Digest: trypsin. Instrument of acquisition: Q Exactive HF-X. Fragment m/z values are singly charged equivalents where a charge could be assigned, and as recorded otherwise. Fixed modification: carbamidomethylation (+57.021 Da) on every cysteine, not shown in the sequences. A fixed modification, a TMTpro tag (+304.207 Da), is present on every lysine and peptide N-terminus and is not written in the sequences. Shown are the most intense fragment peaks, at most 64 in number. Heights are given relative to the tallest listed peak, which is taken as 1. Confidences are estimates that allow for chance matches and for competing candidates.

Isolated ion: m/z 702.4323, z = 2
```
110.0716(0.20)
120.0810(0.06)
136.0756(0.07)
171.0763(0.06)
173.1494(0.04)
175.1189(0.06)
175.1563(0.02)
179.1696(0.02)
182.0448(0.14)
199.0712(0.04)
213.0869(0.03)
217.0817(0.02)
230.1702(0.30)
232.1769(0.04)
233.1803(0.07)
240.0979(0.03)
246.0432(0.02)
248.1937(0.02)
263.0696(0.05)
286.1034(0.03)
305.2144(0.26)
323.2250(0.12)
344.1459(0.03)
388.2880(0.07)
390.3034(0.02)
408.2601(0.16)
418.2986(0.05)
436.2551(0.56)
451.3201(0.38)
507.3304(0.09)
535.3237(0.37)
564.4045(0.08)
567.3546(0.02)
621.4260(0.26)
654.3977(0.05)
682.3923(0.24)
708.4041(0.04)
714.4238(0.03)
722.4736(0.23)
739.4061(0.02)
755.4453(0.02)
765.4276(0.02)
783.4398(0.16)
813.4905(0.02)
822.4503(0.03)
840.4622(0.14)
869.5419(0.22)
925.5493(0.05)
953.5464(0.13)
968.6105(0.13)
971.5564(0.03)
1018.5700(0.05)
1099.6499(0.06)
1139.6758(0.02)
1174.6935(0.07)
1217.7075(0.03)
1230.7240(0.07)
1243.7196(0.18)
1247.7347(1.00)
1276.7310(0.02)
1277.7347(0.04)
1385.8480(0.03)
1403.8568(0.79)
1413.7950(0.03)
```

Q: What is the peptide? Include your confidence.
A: MVFTGLK
Estimated confidence: 99%
Not ruled out: none in contention

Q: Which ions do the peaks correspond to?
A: 120.0810: F immonium | 305.2144: tag ion | 408.2601: a1 | 436.2551: b1 | 451.3201: y1 | 507.3304: a2 | 535.3237: b2 | 564.4045: y2 | 621.4260: y3 | 654.3977: a3 | 682.3923: b3 | 722.4736: y4 | 755.4453: a4 | 765.4276: b4-H2O | 783.4398: b4 | 822.4503: b5-H2O | 840.4622: b5 | 869.5419: y5 | 925.5493: a6 | 953.5464: b6 | 968.6105: y6 | 1403.8568: parent

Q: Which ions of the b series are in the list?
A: b1, b2, b3, b4, b5 and b6.

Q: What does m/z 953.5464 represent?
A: Peak m/z 953.5464 -> b6: the first 6 residues (MVFTGL), charge 1+.

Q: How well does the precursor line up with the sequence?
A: theoretical_mz=702.4324; error=-0.2 ppm.